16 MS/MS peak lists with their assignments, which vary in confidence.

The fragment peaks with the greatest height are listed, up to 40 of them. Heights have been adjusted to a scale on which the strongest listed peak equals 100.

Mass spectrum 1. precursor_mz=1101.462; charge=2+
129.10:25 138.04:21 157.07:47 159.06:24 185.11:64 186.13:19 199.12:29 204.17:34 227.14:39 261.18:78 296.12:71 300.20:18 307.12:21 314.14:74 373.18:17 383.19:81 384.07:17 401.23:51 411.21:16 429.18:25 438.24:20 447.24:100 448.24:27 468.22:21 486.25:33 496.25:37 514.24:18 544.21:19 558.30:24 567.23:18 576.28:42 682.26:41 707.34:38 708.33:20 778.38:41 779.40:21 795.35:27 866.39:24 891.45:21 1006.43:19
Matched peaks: 204.17 y2 +GK | 261.18 y3 +G | 447.24 y4 +W | 576.28 y5 +E | 707.34 y6 +M | 778.38 y7 +A | 891.45 y8 +L | 1006.43 y9 +D | 185.11 b2 +SP | 314.14 b3 +E | 401.23 b4 +S | 514.24 b5 +L | 129.10 y1-H2O | 429.18 y4-H2O | 558.30 y5-H2O | 296.12 b3-H2O | 383.19 b4-H2O | 496.25 b5-H2O | 157.07 a2 | 373.18 a4 | 486.25 a5 | 159.06 imm. W | 384.07 b4-H2O M+1 | 448.24 y4 M+1 | 708.33 y6 M+1 | 779.40 y7 M+1
Top hit: SPESLSS(+79.97)PAMEDLAMEWGGK (confidence 0.85) or SPESLS(+79.97)SPAMEDLAMEWGGK (confidence 0.10)
The site of the modification is ambiguous.
Bond coverage: 12 of 19 | Precursor neutral mass: 2200.909 Da

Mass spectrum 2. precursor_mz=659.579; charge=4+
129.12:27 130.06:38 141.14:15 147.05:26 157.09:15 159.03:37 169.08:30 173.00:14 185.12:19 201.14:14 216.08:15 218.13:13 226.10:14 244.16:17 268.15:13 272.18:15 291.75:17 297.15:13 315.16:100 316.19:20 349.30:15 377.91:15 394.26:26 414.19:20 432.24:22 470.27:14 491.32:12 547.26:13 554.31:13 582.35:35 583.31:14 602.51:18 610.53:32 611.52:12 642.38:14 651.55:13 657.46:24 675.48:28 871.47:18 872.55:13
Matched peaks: -
Top hit: none found
Precursor neutral mass: 2634.287 Da

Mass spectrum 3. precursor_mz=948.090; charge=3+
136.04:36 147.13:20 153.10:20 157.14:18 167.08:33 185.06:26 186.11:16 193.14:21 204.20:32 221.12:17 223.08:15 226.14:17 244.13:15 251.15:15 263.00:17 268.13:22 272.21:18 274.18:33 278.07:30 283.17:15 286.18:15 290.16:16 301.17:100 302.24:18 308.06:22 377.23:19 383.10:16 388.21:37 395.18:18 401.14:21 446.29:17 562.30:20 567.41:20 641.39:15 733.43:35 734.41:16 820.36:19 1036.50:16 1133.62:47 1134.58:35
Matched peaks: -
Top hit: unknown
Precursor neutral mass: 2841.248 Da

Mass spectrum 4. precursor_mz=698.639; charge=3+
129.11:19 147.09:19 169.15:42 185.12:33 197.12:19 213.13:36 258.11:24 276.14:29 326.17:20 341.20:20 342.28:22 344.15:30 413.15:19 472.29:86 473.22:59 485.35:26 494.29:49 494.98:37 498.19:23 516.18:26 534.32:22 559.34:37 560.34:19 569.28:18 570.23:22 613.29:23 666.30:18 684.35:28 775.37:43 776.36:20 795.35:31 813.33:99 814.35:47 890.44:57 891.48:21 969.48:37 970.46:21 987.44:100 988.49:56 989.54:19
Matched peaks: 147.09 y1 +K | 276.14 y2 +E | 472.29 y4 +PV | 559.34 y5 +S | 775.37 y7 +SE | 890.44 y8 +D | 987.44 y9 +P | 494.29 y9++ | 129.11 y1-H2O | 258.11 y2-H2O | 485.35 y9-H2O++ | 341.20 b4-H3PO4 | 569.28 b6-H3PO4 | 684.35 b7-H3PO4 | 813.33 b8-H3PO4 | 666.30 precursor-H3PO4+++ | 776.36 y7 M+1 | 814.35 b8-H3PO4 M+1 | 891.48 y8 M+1 | 988.49 y9 M+1
Top hit: ASLS(+79.97)PMDEPVPDSESPVEK (confidence 0.85) or AS(+79.97)LSPMDEPVPDSESPVEK (confidence 0.10)
The site of the modification is ambiguous.
Bond coverage: 7 of 18 | Precursor neutral mass: 2092.895 Da

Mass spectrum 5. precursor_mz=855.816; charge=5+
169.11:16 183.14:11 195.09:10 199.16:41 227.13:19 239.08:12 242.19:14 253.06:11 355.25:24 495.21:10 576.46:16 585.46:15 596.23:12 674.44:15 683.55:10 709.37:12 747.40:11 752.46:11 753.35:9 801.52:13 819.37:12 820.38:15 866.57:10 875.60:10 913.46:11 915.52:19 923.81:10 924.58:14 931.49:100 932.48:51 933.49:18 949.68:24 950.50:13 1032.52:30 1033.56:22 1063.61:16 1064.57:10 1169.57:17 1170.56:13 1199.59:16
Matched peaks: -
Top hit: no confident match
Precursor neutral mass: 4274.044 Da

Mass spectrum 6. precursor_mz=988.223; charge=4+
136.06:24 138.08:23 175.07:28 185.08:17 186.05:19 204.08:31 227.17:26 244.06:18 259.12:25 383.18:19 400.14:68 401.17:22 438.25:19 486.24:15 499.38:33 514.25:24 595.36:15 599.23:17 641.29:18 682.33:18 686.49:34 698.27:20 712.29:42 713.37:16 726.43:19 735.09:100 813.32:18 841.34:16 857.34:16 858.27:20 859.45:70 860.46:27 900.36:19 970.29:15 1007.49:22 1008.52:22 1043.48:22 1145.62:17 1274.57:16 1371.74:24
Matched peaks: -
Top hit: unidentified
Precursor neutral mass: 3948.863 Da

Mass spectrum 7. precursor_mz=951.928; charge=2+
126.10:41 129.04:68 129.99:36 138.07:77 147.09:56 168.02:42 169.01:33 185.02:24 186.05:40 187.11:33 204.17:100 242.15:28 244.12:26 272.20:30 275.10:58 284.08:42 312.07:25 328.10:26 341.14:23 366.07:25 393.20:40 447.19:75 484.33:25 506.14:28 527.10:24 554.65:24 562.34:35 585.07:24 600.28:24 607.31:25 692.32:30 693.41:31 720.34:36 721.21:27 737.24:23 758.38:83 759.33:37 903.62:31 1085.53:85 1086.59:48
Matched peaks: -
Top hit: no reliable match
Precursor neutral mass: 1901.841 Da

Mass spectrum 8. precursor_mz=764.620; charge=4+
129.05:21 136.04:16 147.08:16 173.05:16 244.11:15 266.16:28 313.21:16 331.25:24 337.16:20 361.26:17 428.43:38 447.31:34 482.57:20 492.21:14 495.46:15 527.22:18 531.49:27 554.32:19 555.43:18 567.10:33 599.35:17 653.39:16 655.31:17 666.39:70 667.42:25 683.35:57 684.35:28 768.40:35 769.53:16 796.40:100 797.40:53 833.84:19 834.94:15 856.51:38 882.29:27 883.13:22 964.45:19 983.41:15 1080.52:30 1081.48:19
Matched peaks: -
Top hit: unknown
Precursor neutral mass: 3054.451 Da

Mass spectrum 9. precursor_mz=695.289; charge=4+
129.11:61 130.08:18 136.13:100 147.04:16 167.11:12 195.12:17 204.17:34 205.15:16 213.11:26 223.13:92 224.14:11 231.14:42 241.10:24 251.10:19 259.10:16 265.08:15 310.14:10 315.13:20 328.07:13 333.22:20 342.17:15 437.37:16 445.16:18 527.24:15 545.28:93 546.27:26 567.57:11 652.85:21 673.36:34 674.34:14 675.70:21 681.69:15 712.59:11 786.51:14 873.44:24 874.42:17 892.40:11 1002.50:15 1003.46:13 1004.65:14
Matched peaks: 147.04 y1 +K | 204.17 y2 +G | 333.22 y3 +E | 167.11 y3++ | 545.28 y5 +PD | 673.36 y6 +K | 786.51 y7 +L | 873.44 y8 +S | 437.37 y8++ | 1002.50 y9 +E | 259.10 b2 +EE | 892.40 b7 | 129.11 y1-H2O | 315.13 y3-H2O | 527.24 y5-H2O | 241.10 b2-H2O | 1004.65 b18-H3PO4++ | 231.14 a2 | 567.57 y10++ or y15+++ | 136.13 imm. Y | 546.27 y5 M+1 | 874.42 y8 M+1
Top hit: EESYES(+79.97)SGEHESLTMESLKPDEGK (confidence 0.30) or EESYESS(+79.97)GEHESLTMESLKPDEGK (confidence 0.25) or EES(+79.97)YESSGEHESLTMESLKPDEGK (confidence 0.20) or EESYESSGEHES(+79.97)LTMESLKPDEGK (confidence 0.20)
The site of the modification is ambiguous.
Precursor neutral mass: 2777.127 Da

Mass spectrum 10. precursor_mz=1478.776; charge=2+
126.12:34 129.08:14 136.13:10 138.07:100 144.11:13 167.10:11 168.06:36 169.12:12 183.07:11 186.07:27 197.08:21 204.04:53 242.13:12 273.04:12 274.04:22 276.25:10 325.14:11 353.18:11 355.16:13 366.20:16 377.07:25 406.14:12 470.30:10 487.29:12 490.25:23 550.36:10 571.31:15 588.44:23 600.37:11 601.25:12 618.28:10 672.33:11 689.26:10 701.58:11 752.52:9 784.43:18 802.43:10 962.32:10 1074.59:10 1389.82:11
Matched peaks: -
Top hit: no confident match
Precursor neutral mass: 2955.537 Da

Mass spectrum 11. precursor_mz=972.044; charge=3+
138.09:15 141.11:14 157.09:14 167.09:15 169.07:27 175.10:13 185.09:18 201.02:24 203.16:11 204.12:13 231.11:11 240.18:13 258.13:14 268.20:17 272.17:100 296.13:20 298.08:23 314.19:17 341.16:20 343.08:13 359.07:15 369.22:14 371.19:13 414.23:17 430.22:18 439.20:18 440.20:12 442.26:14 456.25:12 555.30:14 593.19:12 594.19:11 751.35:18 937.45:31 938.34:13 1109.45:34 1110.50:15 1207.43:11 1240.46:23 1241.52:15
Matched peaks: -
Top hit: unassigned
Precursor neutral mass: 2913.110 Da

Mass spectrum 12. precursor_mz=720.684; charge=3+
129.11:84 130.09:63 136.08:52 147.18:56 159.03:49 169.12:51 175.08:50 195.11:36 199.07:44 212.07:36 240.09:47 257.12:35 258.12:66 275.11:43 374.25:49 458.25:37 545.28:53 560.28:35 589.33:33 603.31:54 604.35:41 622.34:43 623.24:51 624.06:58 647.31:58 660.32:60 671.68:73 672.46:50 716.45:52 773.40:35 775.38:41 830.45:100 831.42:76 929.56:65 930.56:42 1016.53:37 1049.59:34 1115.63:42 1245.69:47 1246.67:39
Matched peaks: 147.18 y1 +K | 275.11 y2 +Q | 374.25 y3 +V | 560.28 y4 +W | 647.31 y5 +S | 775.38 y6 +Q | 603.31 b5 | 716.45 b6 +I | 773.40 b7 +G | 830.45 b8 +G | 929.56 b9 +V | 129.11 y1-H2O | 1016.53 b10 or y18++ | 159.03 imm. W | 930.56 b9 M+1
Top hit: KPTEFIGGVSST(+79.97)TQSWVQK (confidence 0.30) or KPTEFIGGVSS(+79.97)TTQSWVQK (confidence 0.30) or KPTEFIGGVSSTT(+79.97)QSWVQK (confidence 0.25) or KPTEFIGGVS(+79.97)STTQSWVQK (confidence 0.10)
The site of the modification is ambiguous.
Precursor neutral mass: 2159.030 Da

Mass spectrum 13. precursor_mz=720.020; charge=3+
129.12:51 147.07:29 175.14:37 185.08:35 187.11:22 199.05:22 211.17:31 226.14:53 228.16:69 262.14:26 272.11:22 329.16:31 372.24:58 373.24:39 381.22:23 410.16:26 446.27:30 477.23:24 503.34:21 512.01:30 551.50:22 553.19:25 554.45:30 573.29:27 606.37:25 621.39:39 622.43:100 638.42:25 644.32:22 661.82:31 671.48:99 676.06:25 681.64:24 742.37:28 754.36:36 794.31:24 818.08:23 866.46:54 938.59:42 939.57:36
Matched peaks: 147.07 y1 +K | 262.14 y2 +D | 446.27 y4 +IA | 671.48 y7 +PGA | 742.37 y8 +A | 938.59 y10 +PV | 644.32 y18+++ | 228.16 b2 +VQ | 329.16 b3 +T | 554.45 b5 +PQ | 129.12 y1-H2O | 818.08 y16-H3PO4++ | 211.17 b2-NH3 | 866.46 y17-H3PO4++ or y16++
Top hit: VQTPQS(+79.97)PHQHPVAPGAIADK (confidence 0.95)
Bond coverage: 9 of 19 | Precursor neutral mass: 2157.038 Da

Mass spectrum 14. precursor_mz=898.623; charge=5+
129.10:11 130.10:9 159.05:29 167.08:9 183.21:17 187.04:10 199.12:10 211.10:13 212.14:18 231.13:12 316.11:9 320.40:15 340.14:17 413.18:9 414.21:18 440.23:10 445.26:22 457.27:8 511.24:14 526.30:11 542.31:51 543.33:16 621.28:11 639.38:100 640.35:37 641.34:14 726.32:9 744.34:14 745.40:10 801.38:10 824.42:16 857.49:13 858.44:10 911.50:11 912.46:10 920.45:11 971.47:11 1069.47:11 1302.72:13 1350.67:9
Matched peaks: -
Top hit: no peptide assigned
Precursor neutral mass: 4488.079 Da

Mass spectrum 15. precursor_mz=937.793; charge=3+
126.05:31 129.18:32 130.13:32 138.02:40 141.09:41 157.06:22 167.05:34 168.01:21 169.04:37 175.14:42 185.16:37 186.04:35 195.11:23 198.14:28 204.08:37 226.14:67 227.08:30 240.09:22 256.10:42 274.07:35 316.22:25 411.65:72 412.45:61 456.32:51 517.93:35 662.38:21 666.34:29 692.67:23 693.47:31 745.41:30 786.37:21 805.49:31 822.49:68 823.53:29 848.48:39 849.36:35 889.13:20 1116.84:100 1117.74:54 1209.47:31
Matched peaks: -
Top hit: not identified
Precursor neutral mass: 2810.357 Da

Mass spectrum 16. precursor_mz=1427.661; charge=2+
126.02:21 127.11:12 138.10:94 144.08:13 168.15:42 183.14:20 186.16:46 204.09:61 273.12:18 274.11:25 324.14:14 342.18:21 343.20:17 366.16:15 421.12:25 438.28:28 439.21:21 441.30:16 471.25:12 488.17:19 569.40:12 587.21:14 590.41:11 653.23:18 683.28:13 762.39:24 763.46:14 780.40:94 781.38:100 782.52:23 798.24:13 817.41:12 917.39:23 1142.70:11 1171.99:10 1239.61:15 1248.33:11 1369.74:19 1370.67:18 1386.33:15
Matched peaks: -
Top hit: unassigned
Precursor neutral mass: 2853.307 Da

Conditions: The sample was taken from Mus musculus. Measurements were performed with Orbitrap Fusion Lumos as the instrument. The fragment scans are low resolution (about ±0.5 m/z).